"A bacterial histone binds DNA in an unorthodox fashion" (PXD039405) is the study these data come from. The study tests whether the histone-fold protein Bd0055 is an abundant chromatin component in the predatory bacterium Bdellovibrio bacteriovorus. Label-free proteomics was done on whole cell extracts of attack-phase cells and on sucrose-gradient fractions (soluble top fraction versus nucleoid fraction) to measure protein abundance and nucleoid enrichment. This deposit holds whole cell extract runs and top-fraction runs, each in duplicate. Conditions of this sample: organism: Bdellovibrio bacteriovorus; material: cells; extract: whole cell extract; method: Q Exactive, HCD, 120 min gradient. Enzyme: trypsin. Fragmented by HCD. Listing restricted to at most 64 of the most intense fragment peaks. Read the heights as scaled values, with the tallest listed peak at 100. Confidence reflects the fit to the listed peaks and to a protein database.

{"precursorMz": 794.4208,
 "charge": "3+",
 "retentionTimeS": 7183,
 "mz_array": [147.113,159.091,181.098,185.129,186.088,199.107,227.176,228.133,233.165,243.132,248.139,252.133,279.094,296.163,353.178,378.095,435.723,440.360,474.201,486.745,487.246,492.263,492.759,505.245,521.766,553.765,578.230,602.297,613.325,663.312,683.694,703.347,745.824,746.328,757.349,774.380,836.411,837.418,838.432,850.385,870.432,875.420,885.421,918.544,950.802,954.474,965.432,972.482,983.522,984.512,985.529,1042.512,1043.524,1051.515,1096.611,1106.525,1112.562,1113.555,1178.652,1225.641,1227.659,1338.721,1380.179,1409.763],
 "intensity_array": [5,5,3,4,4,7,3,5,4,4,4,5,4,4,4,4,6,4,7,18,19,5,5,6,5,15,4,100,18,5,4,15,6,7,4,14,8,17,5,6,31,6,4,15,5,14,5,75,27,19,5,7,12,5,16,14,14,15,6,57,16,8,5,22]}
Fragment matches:
- y1, 147.113
- internal PT-H2O, 181.098
- b2, 185.129
- internal PT, 199.107
- internal LL, 227.176
- internal LE, 243.132
- b3-H2O, 296.163
- b8++, 435.723
- y9++, 486.745
- y9++ 13C, 487.246
- b9++, 492.263
- y4, 505.245
- y5, 602.297
- b11++, 613.325
- y6, 703.347
- y7-NH3, 757.349
- y7, 774.380
- b8, 870.432
- y8, 875.420
- y9-H2O, 954.474
- y9, 972.482
- b9, 983.522
- y10, 1043.524
- b10, 1096.611
- b11, 1225.641
- b12, 1338.721
- b13, 1409.763
Best hit: IAEDRGLDLLEIAPTATPPTC[+57.0215]K
Posterior probability: 99%
Molecular formula: C103H173N27O35S
Calculated mass: 2380.2308 Da
Precursor error: +4.1 ppm